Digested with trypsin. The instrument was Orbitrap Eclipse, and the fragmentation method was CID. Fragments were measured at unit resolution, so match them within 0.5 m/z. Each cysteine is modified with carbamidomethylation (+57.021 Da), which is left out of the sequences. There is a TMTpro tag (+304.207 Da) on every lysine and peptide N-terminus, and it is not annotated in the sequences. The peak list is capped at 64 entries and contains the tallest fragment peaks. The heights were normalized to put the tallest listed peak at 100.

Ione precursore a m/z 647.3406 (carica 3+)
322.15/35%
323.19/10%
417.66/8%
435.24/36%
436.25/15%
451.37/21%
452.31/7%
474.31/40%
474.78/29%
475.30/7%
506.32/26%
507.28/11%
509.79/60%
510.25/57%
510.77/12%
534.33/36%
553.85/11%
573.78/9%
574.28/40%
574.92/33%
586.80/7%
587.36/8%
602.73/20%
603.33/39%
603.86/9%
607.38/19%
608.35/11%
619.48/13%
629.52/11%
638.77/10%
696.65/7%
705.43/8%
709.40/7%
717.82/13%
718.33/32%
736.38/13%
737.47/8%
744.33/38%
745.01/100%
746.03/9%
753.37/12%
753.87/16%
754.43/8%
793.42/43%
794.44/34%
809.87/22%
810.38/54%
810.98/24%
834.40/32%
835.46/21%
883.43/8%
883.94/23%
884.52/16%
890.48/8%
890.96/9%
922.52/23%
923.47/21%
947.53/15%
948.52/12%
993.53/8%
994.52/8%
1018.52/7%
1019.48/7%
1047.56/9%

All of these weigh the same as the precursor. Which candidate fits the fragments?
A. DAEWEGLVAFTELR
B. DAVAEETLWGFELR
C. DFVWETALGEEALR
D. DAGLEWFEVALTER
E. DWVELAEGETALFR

E = DWVELAEGETALFR.

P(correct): 99%
Identified fragments:
322.15	y2
417.66	b4^2+
435.24	y3
506.32	y4
507.28	y4 iso1
553.85	y10^2+
574.28	b7^2+
602.73	b8^2+
607.38	y5
705.43	b3
717.82	b10^2+
736.38	y6
737.47	y6 iso1
744.33	b11-H2O^2+
753.87	b11^2+
793.42	y7
810.38	b12^2+
834.40	b4
835.46	b4 iso1
883.94	b13^2+
922.52	y8
947.53	b5
993.53	y9
1018.52	b6